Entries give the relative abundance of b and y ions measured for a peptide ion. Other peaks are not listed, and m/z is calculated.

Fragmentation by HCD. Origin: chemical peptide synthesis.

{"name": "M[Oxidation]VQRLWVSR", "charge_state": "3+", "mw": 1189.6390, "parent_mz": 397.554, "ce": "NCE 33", "peak_mz": [175.12, 247.11, 262.15, 266.14, 361.22, 375.17, 408.75, 472.77, 522.31, 531.27, 547.30, 644.35, 660.38], "intensity": [48, 4, 47, 8, 75, 1, 25, 100, 46, 8, 43, 4, 27], "label": ["y1", "b2", "y2", "b4++", "y3", "b3", "y6++", "y7++", "y8++", "b4", "y4", "b5", "y5"]}

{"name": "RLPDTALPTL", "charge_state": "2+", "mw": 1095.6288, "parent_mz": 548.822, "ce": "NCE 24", "peak_mz": [132.10, 233.15, 327.68, 330.20, 384.22, 432.75, 443.29, 482.27, 483.27, 654.36, 767.44, 965.54], "intensity": [2, 3, 1, 87, 5, 4, 4, 1, 5, 11, 100, 3], "label": ["y1", "y2", "b6++", "y3", "b7++", "b8++", "y4", "b4", "b9++", "b6", "b7", "b9"]}

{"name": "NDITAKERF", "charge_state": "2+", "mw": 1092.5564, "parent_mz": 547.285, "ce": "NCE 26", "peak_mz": [230.08, 322.19, 325.68, 343.16, 376.21, 432.75, 444.21, 451.23, 464.75, 490.26, 515.25, 579.32, 650.36, 751.41, 772.38, 864.49, 979.52], "intensity": [51, 6, 1, 27, 8, 52, 11, 13, 10, 19, 3, 18, 33, 100, 2, 20, 3], "label": ["b2", "y2", "y5++", "b3", "y6++", "y7++", "b4", "y3", "b8++", "y8++", "b5", "y4", "y5", "y6", "b7", "y7", "y8"]}

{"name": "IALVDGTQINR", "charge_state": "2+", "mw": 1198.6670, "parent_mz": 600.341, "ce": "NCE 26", "peak_mz": [175.12, 185.13, 289.16, 298.21, 397.28, 402.25, 451.74, 508.28, 512.31, 530.30, 543.80, 631.35, 670.38, 688.37, 798.44, 803.40, 902.47, 1015.55, 1086.59], "intensity": [3, 48, 7, 48, 10, 6, 4, 18, 5, 7, 3, 6, 1, 35, 1, 100, 55, 29, 12], "label": ["y1", "b2", "y2", "b3", "b4", "y3", "y8++", "y9++", "b5", "y4", "y10++", "y5", "b7", "y6", "b8", "y7", "y8", "y9", "y10"]}

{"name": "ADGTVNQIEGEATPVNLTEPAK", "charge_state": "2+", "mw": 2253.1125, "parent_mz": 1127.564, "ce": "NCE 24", "peak_mz": [315.20, 444.21, 444.25, 545.29, 558.25, 686.31, 772.42, 799.39, 928.44, 955.50, 968.54, 1069.59, 1114.50, 1140.63, 1286.59, 1326.69, 1455.73, 1568.82, 1810.92], "intensity": [13, 4, 4, 2, 2, 4, 4, 6, 4, 100, 24, 9, 4, 12, 6, 13, 21, 9, 5], "label": ["y3", "b5", "y4", "y5", "b6", "b7", "y7", "b8", "b9", "y18++", "y9", "y10", "b11", "y11", "b13", "y13", "y14", "y15", "y17"]}

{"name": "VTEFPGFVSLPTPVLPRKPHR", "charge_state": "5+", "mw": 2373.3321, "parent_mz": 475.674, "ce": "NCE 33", "peak_mz": [175.12, 201.12, 330.17, 367.23, 395.74, 409.23, 433.27, 452.29, 477.23, 501.82, 537.33, 550.35, 600.87, 631.31, 649.40, 705.94, 749.45, 778.38, 790.48], "intensity": [12, 7, 3, 17, 5, 2, 5, 8, 6, 9, 2, 100, 16, 8, 52, 2, 6, 7, 2], "label": ["y1", "b2", "b3", "y9+++", "y6++", "y3", "y11+++", "y7++", "b4", "y8++", "y4", "y9++", "y10++", "b6", "y11++", "y12++", "y13++", "b7", "y6"]}

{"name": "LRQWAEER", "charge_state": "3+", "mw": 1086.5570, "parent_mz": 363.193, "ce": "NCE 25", "peak_mz": [175.12, 199.63, 252.62, 270.19, 292.67, 304.16, 328.19, 398.25, 433.20, 487.74, 504.24, 584.33, 655.37, 690.32], "intensity": [19, 1, 2, 13, 9, 46, 7, 23, 100, 22, 51, 25, 7, 3], "label": ["y1", "b3++", "y4++", "b2", "b4++", "y2", "b5++", "b3", "y3", "y7++", "y4", "b4", "b5", "y5"]}